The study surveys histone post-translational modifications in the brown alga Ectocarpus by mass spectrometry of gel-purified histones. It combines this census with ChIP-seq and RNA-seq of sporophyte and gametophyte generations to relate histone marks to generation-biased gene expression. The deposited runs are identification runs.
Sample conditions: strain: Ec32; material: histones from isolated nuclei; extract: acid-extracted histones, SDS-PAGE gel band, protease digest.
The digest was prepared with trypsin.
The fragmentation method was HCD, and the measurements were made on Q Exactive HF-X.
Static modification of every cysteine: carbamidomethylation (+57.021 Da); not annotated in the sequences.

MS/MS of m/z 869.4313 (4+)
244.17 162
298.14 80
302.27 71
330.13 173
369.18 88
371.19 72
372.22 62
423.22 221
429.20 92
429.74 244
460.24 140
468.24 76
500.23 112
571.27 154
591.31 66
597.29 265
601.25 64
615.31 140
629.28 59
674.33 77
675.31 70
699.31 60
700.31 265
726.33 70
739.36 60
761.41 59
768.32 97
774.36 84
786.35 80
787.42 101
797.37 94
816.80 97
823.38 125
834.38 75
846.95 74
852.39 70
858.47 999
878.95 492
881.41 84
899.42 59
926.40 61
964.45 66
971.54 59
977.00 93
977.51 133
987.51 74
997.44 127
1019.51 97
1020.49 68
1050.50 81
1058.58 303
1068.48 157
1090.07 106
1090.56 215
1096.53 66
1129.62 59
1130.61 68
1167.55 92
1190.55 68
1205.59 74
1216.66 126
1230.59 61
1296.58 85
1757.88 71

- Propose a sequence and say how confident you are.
  AEEVAAEPEAAVEPEPVPAGPAM[Oxidation]SASIPFLEQPK
Confidence: 0.99
Next best: n/a

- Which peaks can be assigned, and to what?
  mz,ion
858.47,y7
878.95,y17++
1058.58,y9
597.29,internal PEAAVE
700.31,b7
429.74,y7++
423.22,internal PEPV
330.13,b3
244.17,y2
1068.48,b11
571.27,b6
615.31,internal PFLEQ
977.51,y19++ 13C
997.44,b10
1216.66,y11
500.23,b5
1090.07,y21++
797.37,b8
977.00,y19++
429.20,b4
1167.55,b12
369.18,internal AAEP
1296.58,b13
298.14,internal AEP
468.24,internal LEQP
846.95,y17-CH4SO++
371.19,internal LEQ
591.31,internal PEPVPA
372.22,y3
926.40,b9
1129.62,y10
761.41,y6

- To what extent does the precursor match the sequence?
  The theoretical m/z is 869.4301, which gives an error of +1.4 ppm.